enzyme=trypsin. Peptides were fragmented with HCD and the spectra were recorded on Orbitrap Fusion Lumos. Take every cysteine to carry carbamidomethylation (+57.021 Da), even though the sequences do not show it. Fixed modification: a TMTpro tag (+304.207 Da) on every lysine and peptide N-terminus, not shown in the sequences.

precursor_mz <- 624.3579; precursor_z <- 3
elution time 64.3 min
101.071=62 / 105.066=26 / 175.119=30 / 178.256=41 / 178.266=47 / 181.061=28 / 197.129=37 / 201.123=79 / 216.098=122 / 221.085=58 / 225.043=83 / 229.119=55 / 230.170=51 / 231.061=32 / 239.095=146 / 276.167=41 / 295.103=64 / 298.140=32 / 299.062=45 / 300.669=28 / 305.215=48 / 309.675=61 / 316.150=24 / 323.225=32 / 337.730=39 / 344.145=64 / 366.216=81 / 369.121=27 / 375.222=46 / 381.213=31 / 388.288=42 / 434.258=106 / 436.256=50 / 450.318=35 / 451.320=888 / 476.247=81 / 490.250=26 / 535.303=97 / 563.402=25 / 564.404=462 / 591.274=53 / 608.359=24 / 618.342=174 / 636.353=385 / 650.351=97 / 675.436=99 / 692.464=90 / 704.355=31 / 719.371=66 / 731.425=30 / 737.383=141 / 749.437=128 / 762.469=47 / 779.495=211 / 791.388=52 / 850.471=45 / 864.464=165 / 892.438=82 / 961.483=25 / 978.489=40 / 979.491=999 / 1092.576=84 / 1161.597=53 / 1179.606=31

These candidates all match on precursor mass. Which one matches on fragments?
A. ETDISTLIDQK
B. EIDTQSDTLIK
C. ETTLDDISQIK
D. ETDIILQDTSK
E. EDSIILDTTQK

ETTLDDISQIK, choice C. Matched b and y fragment ions: 3 for A, 4 for B, 12 for C, 3 for D and 2 for E.

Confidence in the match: confident, 99%
Assignments: 101.071 imm Q; 201.123 IS internal; 216.098 SQ internal; 229.119 LD internal; 231.061 DD internal; 298.140 DIS-H2O internal; 305.215 tag ion; 316.150 DIS internal; 344.145 LDD internal; 434.258 b1; 451.320 y1; 535.303 b2; 564.404 y2; 608.359 a3; 618.342 b3-H2O; 636.353 b3; 675.436 y3-NH3; 692.464 y3; 731.425 b4-H2O; 749.437 b4; 762.469 y4-NH3; 779.495 y4; 864.464 b5; 961.483 b6-H2O; 979.491 b6; 1092.576 b7; 1161.597 b8-H2O; 1179.606 b8
Further peaks fit a co-eluting peptide: MVDSLQTSLDAETR, 3+, precursor 623.99. Ions: 175.119 y1; 276.167 y2; 476.247 y4; 591.274 y5; 650.351 b3; 704.355 y6; 737.383 b4; 791.388 y7; 850.471 b5; 892.438 y8